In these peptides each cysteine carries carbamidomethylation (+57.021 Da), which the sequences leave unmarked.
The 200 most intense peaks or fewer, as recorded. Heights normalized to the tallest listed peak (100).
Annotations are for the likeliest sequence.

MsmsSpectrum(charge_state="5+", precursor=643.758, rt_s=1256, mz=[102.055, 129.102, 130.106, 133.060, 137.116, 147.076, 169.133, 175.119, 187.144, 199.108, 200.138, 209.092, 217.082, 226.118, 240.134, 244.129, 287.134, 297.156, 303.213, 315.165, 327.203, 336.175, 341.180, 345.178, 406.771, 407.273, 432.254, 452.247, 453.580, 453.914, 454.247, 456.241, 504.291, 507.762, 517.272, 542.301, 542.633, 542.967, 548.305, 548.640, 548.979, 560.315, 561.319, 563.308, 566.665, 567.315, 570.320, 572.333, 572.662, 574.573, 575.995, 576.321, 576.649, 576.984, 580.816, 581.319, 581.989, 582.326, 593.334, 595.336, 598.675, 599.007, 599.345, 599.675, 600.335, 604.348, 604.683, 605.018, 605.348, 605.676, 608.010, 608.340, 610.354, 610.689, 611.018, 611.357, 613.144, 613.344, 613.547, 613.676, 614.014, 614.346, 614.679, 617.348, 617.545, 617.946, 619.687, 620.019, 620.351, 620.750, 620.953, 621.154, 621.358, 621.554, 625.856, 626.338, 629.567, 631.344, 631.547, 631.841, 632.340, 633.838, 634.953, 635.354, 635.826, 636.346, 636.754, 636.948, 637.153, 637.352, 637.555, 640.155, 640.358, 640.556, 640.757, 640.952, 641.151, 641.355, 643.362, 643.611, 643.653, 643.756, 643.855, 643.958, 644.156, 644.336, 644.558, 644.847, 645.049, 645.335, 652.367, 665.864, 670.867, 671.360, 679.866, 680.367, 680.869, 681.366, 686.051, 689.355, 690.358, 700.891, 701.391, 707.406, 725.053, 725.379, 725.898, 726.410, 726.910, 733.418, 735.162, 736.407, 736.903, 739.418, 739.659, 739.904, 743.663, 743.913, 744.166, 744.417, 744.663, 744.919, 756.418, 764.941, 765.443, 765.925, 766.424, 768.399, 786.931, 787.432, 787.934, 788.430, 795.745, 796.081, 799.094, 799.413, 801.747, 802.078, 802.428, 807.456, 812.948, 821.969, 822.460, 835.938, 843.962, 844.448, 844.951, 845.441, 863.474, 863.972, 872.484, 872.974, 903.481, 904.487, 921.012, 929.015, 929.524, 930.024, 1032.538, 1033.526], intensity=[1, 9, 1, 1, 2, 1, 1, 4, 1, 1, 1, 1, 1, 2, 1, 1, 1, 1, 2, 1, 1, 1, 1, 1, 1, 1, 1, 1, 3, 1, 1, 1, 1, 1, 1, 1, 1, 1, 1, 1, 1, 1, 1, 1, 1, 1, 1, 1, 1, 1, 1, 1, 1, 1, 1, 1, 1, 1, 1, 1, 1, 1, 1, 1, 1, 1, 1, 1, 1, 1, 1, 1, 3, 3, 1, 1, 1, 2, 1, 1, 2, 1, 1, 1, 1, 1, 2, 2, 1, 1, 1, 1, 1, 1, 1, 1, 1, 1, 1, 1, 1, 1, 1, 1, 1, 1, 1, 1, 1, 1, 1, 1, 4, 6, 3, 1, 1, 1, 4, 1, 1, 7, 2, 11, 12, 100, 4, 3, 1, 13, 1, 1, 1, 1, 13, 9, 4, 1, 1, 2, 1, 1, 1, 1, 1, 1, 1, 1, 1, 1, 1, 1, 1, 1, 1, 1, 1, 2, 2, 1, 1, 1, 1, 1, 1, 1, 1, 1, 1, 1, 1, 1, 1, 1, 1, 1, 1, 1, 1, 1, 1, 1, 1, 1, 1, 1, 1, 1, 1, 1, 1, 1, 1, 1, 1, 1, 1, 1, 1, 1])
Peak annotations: 175.12 y1; 303.21 y2; 432.25 y3; 560.32 y4; 689.36 y5; 345.18 y5++; 903.48 y7; 452.25 y7++; 1032.54 y8; 580.82 y9++; 631.34 y10++; 679.87 y11++; 453.58 y11+++; 736.41 y12++; 786.93 y13++; 843.96 y14++; 725.05 y18+++; 801.75 y20+++; 844.45 y21+++; 620.75 y26^5; 244.13 b2; 315.17 b3; 406.77 b7++; 572.33 b10++; 700.89 b12++; 764.94 b13++; 821.97 b14++; 548.31 b14+++; 872.48 b15++; 581.99 b15+++; 929.02 b16++; 619.69 b16+++; 542.30 y4-H2O; 336.18 y5-H2O++; 507.76 y8-H2O++; 670.87 y11-H2O++; 671.36 y11-NH3++; 226.12 b2-H2O; 297.16 b3-H2O; 756.42 b13-NH3++; 812.95 b14-H2O++; 863.47 b15-H2O++; 640.16 prec-H2O^5; 640.36 prec-NH3^5; 643.76 prec^5; 199.11 int PT; 200.14 int KA; 327.20 int PTK; 456.24 int PTKE; 102.06 imm(E); 407.27 b7++ iso1; 453.91 y11+++ iso1; 454.25 y11+++ iso2; 548.64 b14+++ iso1; 548.98 b14+++ iso2; 561.32 y4 iso1; 581.32 y9++ iso1; 582.33 b15+++ iso1; 620.02 b16+++ iso1; 620.35 b16+++ iso2; 620.95 y26^5 iso1; 621.15 y26^5 iso2; 621.36 y26^5 iso3; 631.84 y10++ iso1; 632.34 y10++ iso2; 640.56 prec-NH3^5 iso1; 640.76 prec-NH3^5 iso2; 640.95 prec-NH3^5 iso3; 643.96 prec^5 iso1; 644.16 prec^5 iso2; 680.37 y11++ iso1; 680.87 y11++ iso2; 681.37 y11++ iso3; 690.36 y5 iso1; 701.39 b12++ iso1; 736.90 y12++ iso1; 765.44 b13++ iso1; 787.43 y13++ iso1; 787.93 y13++ iso2; 788.43 y13++ iso3; 802.08 y20+++ iso1; 863.97 b15-H2O++ iso1; 904.49 y7 iso1; 929.52 b16++ iso1; 930.02 b16++ iso2
Likeliest peptide: DKAKLKKTETQEKNTLPTKETIEQEKR (0.99)
PTMs: none
Matched intensity: 40%
Protein's organism: Homo sapiens
Observed mass: 3213.754 Da
Order not shown by the fragments: K4-K6, T8-E9, Q11-E12, T21-I22

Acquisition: Derived from Homo sapiens. Sample conditions: material: cell lysate; method: SILAC, Q Exactive; silac pair: MCF-10A vs MCF-7. The experiment used HCD for fragmentation.